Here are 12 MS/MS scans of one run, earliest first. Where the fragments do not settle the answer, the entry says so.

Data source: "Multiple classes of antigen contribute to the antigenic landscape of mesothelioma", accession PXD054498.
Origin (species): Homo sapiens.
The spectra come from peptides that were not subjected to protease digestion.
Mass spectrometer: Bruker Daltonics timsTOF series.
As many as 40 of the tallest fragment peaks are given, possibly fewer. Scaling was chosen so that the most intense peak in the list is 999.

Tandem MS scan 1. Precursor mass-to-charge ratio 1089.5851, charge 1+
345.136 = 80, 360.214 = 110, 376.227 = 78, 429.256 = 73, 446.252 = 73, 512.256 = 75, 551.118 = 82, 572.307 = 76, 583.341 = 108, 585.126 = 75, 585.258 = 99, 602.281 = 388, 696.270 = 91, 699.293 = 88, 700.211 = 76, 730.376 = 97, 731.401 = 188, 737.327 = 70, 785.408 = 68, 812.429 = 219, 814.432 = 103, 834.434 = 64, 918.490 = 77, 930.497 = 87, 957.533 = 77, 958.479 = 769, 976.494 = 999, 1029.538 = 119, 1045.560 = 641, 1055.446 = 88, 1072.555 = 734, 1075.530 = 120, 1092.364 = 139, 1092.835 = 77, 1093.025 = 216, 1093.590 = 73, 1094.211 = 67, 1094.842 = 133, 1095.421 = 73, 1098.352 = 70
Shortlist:
  TRTNEKVEL (0.98)
Modified residues: none; Bonds covered: 4 of 8
Peak labels: 345.14 (internal-TNE), 360.21 (y3), 585.26 (b5-NH3), 602.28 (b5), 730.38 (b6), 731.40 (y6), 812.43 (b7-NH3), 814.43 (y7-H2O), 930.50 (a8), 958.48 (b8), 1072.56 (parent-NH3)

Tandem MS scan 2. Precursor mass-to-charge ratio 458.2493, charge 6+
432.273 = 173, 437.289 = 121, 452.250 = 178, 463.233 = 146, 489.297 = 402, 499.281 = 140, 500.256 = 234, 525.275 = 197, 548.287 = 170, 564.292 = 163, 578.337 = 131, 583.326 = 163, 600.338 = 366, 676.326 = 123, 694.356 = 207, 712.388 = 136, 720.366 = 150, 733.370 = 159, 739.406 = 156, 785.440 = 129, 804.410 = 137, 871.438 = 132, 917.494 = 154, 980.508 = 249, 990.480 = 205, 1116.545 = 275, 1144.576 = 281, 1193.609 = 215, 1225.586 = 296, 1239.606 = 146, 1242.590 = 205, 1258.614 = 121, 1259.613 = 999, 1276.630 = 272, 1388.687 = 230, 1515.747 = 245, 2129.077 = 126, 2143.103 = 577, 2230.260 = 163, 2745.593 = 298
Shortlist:
  HRRDQKWHDKQYKKAHLGTALK (0.90)
Modified residues: none; Bonds covered: 7 of 21; Protein: Small ribosomal subunit protein uS12 (RPS23, P62266); Residues: 16-37
Peak labels: 432.27 (y4), 463.23 (b10^3), 489.30 (y5), 564.29 (b8-NH3^2), 676.33 (b5-NH3), 694.36 (b10^2), 804.41 (b6-NH3), 990.48 (b7-NH3), 1144.58 (b8), 1242.59 (b9-NH3), 1259.61 (b9), 1515.75 (b11), 2143.10 (b16)

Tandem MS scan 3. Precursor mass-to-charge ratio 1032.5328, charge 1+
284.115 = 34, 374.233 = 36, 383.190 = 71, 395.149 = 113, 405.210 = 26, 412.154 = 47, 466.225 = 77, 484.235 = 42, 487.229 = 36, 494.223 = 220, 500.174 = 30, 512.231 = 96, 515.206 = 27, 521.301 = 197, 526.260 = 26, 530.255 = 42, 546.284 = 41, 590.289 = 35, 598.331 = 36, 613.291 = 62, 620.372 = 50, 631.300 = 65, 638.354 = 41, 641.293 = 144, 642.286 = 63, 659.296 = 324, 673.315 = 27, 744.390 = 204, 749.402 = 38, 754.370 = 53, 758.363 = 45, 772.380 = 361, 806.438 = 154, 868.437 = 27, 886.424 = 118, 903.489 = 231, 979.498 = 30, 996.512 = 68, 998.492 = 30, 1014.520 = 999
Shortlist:
  EPGEVFINK (0.99)
Modified residues: none; Bonds covered: 8 of 8; Protein: Splicing factor, proline- and glutamine-rich (SFPQ, P23246); Residues: 322-330
Peak labels: 284.12 (b3), 374.23 (y3), 383.19 (internal-PGEV), 395.15 (b4-H2O), 484.24 (a5), 494.22 (b5-H2O), 512.23 (b5), 521.30 (y4), 530.26 (internal-PGEVF), 620.37 (y5), 631.30 (a6), 641.29 (b6-H2O), 642.29 (b6-H2O 13C), 659.30 (b6), 744.39 (a7), 749.40 (y6), 754.37 (b7-H2O), 772.38 (b7), 806.44 (y7), 886.42 (b8), 903.49 (y8), 1014.52 (parent-H2O)

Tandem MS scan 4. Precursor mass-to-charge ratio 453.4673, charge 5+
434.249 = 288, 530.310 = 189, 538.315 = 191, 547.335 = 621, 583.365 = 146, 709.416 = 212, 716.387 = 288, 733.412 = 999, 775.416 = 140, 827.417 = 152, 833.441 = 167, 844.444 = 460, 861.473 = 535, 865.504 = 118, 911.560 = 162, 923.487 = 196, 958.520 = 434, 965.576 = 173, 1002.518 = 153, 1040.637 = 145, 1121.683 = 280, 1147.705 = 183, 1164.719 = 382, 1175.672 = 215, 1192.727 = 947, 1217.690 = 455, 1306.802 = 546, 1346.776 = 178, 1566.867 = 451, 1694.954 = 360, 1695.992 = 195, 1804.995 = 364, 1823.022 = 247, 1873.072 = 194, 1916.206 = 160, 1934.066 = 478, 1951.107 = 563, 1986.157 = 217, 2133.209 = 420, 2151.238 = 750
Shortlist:
  LAKKQKQNRPIPQWIRMK (0.99)
Modified residues: none; Bonds covered: 11 of 17
Peak labels: 434.25 (y3), 530.31 (y4-NH3), 547.34 (y4), 716.39 (y5-NH3), 733.41 (y5), 775.42 (y12-NH3^2), 844.44 (y6-NH3), 861.47 (y6), 958.52 (y7), 1164.72 (a10), 1175.67 (b10-NH3), 1192.73 (b10), 1566.87 (y12), 1694.95 (y13), 1823.02 (y14), 1934.07 (y15-NH3), 1951.11 (y15), 1986.16 (b16), 2133.21 (y17-NH3)

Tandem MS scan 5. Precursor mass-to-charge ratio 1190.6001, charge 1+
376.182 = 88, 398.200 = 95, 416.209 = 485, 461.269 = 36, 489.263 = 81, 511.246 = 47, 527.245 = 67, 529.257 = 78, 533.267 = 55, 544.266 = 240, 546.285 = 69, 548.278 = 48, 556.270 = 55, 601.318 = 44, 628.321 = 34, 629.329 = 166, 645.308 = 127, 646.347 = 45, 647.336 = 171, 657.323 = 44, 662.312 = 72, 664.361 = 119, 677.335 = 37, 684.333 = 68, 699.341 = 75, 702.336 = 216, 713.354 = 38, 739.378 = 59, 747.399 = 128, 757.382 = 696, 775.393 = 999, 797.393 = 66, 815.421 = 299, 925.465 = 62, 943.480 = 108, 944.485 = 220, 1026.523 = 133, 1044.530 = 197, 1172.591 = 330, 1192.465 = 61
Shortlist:
  FVELGTQPATQ (0.99)
Modified residues: none; Bonds covered: 7 of 10; Protein: Apolipoprotein A-II (APOA2, P02652); Residues: 90-100
Peak labels: 376.18 (b3), 398.20 (y4-H2O), 416.21 (y4), 461.27 (a4), 489.26 (b4), 527.25 (y5-NH3), 544.27 (y5), 546.29 (b5), 629.33 (b6-H2O), 645.31 (y6), 647.34 (b6), 684.33 (y7-H2O), 702.34 (y7), 747.40 (a7), 757.38 (b7-H2O), 775.39 (b7), 797.39 (y8-H2O), 815.42 (y8), 925.47 (b9-H2O), 943.48 (b9), 1026.52 (b10-H2O), 1044.53 (b10), 1172.59 (parent-H2O)

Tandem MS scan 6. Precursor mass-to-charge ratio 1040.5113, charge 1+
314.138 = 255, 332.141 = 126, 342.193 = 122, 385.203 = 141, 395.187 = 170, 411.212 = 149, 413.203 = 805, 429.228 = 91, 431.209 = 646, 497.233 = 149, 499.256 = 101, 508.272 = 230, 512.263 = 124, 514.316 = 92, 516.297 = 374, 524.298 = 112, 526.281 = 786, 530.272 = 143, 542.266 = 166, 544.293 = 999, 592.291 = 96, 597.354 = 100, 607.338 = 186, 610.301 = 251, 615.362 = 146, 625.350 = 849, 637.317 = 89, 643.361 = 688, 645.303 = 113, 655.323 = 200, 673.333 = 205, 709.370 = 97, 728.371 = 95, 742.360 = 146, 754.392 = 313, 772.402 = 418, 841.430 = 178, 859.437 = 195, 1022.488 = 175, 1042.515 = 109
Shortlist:
  ETTVLVESY (0.99)
Modified residues: none; Bonds covered: 6 of 8; Protein: Actin-related protein 2 (ACTR2, P61160); Residues: 236-244
Peak labels: 332.14 (b3), 413.20 (b4-H2O), 429.23 (internal-LVES), 431.21 (b4), 516.30 (a5), 526.28 (b5-H2O), 544.29 (b5), 592.29 (y5-H2O), 610.30 (y5), 615.36 (a6), 625.35 (b6-H2O), 643.36 (b6), 709.37 (y6), 754.39 (b7-H2O), 772.40 (b7), 841.43 (b8-H2O), 859.44 (b8), 1022.49 (parent-H2O)

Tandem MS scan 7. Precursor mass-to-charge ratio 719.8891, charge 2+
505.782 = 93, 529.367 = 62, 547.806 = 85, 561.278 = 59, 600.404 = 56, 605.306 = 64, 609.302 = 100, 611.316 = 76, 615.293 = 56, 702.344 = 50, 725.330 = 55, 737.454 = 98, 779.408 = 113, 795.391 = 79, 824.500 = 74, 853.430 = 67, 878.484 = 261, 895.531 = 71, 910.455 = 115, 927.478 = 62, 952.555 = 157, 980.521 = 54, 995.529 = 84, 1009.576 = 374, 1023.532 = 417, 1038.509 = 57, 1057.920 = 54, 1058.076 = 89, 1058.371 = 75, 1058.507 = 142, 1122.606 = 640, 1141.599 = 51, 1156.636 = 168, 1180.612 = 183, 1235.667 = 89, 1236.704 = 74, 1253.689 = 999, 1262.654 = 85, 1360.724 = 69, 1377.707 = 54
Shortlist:
  ANPFGGASHAKGIVL (0.99)
Modified residues: none; Bonds covered: 10 of 14; Protein: Small ribosomal subunit protein uS12 (RPS23, P62266); Residues: 38-52
Peak labels: 529.37 (y5), 600.40 (y6), 615.29 (b7), 737.45 (y7), 824.50 (y8), 895.53 (y9), 952.56 (y10), 1009.58 (y11), 1038.51 (b11), 1156.64 (y12), 1235.67 (y13-H2O), 1253.69 (y13)

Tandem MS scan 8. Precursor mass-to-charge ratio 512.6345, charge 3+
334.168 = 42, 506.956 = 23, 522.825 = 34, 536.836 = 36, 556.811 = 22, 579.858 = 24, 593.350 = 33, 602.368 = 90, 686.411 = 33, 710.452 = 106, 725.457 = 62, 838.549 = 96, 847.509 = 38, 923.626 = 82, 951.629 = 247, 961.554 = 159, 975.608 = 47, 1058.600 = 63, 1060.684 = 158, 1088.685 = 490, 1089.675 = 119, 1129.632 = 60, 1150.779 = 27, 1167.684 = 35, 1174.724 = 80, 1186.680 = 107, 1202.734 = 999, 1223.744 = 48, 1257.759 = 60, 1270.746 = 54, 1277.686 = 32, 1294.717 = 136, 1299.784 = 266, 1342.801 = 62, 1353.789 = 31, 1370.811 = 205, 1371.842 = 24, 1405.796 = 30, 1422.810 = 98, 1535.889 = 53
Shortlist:
  LKVRVELLHNPAF (0.99)
Modified residues: none; Bonds covered: 9 of 12; Protein: Complement C3 (C3, P01024); Residues: 860-872
Peak labels: 334.17 (y3), 506.96 (parent-NH3^3), 593.35 (b10-NH3^2), 725.46 (b6), 838.55 (b7), 923.63 (a8), 951.63 (b8), 1060.68 (a9), 1088.69 (b9), 1089.68 (b9 13C), 1174.72 (a10), 1202.73 (b10), 1277.69 (y11-NH3), 1294.72 (y11), 1299.78 (b11), 1353.79 (b12-NH3), 1370.81 (b12), 1405.80 (y12-NH3), 1422.81 (y12), 1535.89 (parent)

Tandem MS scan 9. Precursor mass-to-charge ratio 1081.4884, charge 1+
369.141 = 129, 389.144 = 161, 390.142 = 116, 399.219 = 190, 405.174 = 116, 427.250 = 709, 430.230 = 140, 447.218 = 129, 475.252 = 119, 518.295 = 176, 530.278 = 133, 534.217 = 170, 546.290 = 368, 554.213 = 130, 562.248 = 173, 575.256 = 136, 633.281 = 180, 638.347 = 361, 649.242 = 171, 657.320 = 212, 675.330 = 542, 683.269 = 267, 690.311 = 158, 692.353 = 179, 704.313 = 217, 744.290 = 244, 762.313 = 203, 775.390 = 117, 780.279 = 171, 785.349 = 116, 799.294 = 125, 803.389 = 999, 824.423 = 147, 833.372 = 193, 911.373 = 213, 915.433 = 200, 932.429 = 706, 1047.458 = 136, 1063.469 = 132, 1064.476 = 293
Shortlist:
  VALDFEQEM (0.99)
Modified residues: none; Bonds covered: 6 of 8
Peak labels: 389.14 (y3-H2O), 399.22 (b4), 405.17 (internal-FEQ), 447.22 (internal-ALDF), 518.30 (a5), 534.22 (internal-FEQE), 546.29 (b5), 657.32 (b6-H2O), 675.33 (b6), 683.27 (y5), 775.39 (a7), 780.28 (y6-H2O), 803.39 (b7), 911.37 (y7), 932.43 (b8), 1063.47 (parent-H2O)

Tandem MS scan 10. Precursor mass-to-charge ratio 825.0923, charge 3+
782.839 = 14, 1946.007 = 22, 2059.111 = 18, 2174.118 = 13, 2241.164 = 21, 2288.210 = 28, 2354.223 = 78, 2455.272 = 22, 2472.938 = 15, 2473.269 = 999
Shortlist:
  ADIDLTKRAGELTEDEVERVIT (0.60)
Peak labels: 1946.01 (y17), 2059.11 (y18), 2174.12 (y19), 2241.16 (b20), 2354.22 (b21), 2473.27 (parent)

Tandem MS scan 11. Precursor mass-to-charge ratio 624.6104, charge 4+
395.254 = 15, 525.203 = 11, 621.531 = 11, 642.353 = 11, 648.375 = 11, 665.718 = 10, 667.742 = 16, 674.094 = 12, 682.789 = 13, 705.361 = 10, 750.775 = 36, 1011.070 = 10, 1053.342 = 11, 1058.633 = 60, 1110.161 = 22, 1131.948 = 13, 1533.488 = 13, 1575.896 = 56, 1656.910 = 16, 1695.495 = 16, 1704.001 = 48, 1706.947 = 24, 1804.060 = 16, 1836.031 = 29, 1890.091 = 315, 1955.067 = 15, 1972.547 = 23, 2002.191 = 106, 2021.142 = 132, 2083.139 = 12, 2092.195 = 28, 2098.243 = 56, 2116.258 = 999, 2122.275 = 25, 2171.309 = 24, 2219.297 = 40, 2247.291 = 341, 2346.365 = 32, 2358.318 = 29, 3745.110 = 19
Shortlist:
  IISVKGIKGRLNRLPAAGVGDMVM (0.90)
Modified residues: none; Bonds covered: 6 of 23; Protein: Large ribosomal subunit protein uL14 (RPL23, P62829); Residues: 39-62
Peak labels: 395.25 (b4-H2O), 667.74 (b20^3), 1058.63 (b21^2), 1955.07 (y19), 2083.14 (y20), 2098.24 (b21-H2O), 2116.26 (b21), 2219.30 (a22), 2247.29 (b22), 2346.37 (b23)

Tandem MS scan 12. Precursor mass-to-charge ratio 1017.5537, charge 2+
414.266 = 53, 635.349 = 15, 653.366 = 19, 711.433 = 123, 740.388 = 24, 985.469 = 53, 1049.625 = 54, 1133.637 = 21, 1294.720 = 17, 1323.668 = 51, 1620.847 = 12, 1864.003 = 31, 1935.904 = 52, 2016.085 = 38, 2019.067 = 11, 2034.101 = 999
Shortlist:
  LGPNTGLSGGMPGALPSLPGKI (0.90)
Modified residues: none; Bonds covered: 6 of 21; Protein: Mitochondrial import receptor subunit TOM22 homolog (TOMM22, Q9NS69); Residues: 121-142
Peak labels: 414.27 (y4), 635.35 (b7-H2O), 653.37 (b7), 711.43 (y7), 740.39 (b8), 985.47 (b11), 1049.63 (y11), 1294.72 (y14), 1323.67 (b15), 1620.85 (b18), 1864.00 (y20), 2034.10 (parent)